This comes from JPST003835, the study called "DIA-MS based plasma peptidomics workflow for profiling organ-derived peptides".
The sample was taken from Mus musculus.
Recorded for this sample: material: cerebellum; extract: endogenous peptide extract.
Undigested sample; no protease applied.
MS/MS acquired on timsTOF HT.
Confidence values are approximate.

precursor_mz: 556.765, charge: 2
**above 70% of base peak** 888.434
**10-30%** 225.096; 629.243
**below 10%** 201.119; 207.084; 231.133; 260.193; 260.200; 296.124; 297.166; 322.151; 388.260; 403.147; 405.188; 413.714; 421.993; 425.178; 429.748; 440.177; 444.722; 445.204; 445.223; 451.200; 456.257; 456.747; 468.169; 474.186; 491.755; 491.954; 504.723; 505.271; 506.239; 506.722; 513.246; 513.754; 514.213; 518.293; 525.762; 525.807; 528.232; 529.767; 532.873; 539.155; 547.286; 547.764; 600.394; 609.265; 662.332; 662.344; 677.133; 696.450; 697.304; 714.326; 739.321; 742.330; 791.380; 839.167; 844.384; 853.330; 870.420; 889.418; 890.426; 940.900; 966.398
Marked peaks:
| m/z | ion |
|---|---|
| 260.200 | y2 +LK |
| 662.332 | y6 |
| 791.380 | y7 +E |
| 888.434 | y8 +P |
| 444.722 | y8^2 |
| 513.246 | y9^2 +H |
| 225.096 | b2 +SH |
| 322.151 | b3 +P |
| 451.200 | b4 +E |
| 609.265 | b6 +SA |
| 853.330 | b8 +ED |
| 966.398 | b9 +L |
| 870.420 | y8-18 |
| 207.084 | b2-18 |
| 296.124 | b6-18^2 |
| 547.764 | prec-18^2 |
| 403.147 | internal SAED |
| 514.213 | internal PESAE |
| 629.243 | internal PESAED |
Ranking:
1) SHPESAEDLK - high
Modified residues: none
Calculated mass: 1111.5146 Da
Share of listed intensity explained: 64%
Cleavages seen: 7 of 9
Protein: Spectrin alpha chain, non-erythrocytic 1 (Sptan1, P16546)
Taxon: Mus musculus
Precursor neutral mass: 1111.515 Da
Order not fixed by the main ion series: S5-A6, E7-D8